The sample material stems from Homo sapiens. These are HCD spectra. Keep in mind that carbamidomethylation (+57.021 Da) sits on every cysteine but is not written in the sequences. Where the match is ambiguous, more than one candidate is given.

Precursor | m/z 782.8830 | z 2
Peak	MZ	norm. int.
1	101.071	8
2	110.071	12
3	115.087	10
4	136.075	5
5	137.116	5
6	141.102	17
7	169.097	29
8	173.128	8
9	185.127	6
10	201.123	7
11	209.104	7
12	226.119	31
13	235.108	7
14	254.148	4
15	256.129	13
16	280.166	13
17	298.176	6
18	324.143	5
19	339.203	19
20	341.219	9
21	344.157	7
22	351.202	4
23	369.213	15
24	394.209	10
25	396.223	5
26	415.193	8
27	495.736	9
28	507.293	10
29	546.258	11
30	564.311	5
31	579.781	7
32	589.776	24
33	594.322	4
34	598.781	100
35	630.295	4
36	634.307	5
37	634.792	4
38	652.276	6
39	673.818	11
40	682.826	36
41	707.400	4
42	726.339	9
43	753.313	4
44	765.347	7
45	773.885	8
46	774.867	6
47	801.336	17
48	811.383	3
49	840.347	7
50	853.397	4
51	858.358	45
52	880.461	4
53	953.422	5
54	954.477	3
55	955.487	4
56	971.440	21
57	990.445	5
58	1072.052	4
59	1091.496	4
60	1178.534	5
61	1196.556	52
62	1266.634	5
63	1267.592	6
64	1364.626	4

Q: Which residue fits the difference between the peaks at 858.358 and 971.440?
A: Gap 113.082: leucine or isoleucine (L/I), residue mass 113.084.

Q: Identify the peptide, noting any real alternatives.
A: LSPAPQLGPSSDAHTS 99%

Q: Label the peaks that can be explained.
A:
* 344.157 = y3
* 415.193 = y4
* 801.336 = y8
* 858.358 = y9
* 971.440 = y10
* 1196.556 = y12
* 598.781 = y12^2
* 1267.592 = y13
* 634.307 = y13^2
* 1364.626 = y14
* 682.826 = y14^2
* 726.339 = y15^2
* 201.123 = b2
* 298.176 = b3
* 369.213 = b4
* 594.322 = b6
* 707.400 = b7
* 840.347 = y9-H2O
* 953.422 = y10-H2O
* 1178.534 = y12-H2O
* 589.776 = y12-H2O^2
* 673.818 = y14-H2O^2
* 280.166 = b3-H2O
* 351.202 = b4-H2O
* 173.128 = a2
* 341.219 = a4
* 773.885 = p-H2O^2
* 141.102 = int(PA-CO)
* 169.097 = int(PA)
* 209.104 = int(AH)
* 226.119 = int(PQ)
* 256.129 = int(SPA)
* 339.203 = int(PQL)
* 394.209 = int(PAPQ)
* 396.223 = int(PQLG)
* 507.293 = int(PAPQL)
* 564.311 = int(PAPQLG)
* 101.071 = imm. Q
* 110.071 = imm. H

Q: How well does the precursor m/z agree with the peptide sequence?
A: Theoretical m/z 782.8837; mass error -0.9 ppm.